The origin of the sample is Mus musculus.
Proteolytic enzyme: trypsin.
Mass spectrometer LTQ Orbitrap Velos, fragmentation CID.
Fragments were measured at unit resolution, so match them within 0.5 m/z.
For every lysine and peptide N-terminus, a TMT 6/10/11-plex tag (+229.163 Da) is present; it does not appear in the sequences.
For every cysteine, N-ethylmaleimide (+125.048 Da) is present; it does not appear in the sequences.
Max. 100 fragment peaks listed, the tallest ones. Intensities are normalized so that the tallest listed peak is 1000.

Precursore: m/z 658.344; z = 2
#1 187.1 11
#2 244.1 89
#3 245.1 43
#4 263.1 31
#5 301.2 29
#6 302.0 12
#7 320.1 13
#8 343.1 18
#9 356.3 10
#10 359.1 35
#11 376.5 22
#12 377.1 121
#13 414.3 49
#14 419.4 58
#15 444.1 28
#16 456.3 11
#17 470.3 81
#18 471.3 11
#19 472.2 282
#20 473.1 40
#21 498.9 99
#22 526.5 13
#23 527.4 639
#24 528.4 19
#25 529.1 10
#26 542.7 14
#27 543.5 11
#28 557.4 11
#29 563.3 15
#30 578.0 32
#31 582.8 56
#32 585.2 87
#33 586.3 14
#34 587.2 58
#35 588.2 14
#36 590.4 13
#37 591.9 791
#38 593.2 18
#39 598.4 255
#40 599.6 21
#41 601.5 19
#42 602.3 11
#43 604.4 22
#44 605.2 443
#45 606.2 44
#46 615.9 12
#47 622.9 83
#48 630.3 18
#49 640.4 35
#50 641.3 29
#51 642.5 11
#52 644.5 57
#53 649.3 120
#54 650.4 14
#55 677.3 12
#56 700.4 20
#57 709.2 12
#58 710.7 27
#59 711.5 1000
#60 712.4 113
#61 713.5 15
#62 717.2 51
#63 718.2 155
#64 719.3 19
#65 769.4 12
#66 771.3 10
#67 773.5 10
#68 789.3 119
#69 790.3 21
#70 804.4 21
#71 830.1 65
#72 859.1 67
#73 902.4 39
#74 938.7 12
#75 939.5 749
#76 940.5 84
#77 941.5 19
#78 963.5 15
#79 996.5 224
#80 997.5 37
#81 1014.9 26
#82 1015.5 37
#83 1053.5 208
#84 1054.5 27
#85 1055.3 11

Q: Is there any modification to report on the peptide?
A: None to report.

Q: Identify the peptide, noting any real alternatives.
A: ALLALCGGED
Chance of being right: 99%

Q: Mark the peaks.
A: 263.1 y2; 301.2 b1; 359.1 y4-H2O; 377.1 y4; 414.3 b2; 527.4 b3; 528.4 b3 iso1; 587.2 y5-H2O; 588.2 y5-H2O iso1; 598.4 b4; 599.6 b4 iso1; 605.2 y5; 606.2 y5 iso1; 649.3 p-H2O++; 711.5 b5; 712.4 b5 iso1; 718.2 y6; 719.3 y6 iso1; 789.3 y7; 790.3 y7 iso1; 902.4 y8; 939.5 b6; 940.5 b6 iso1; 996.5 b7; 1015.5 y9; 1053.5 b8; 1054.5 b8 iso1

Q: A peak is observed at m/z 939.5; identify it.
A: The peak at m/z 939.5 comes from b6, that is, the first 6 residues (ALLALC), charge 1+.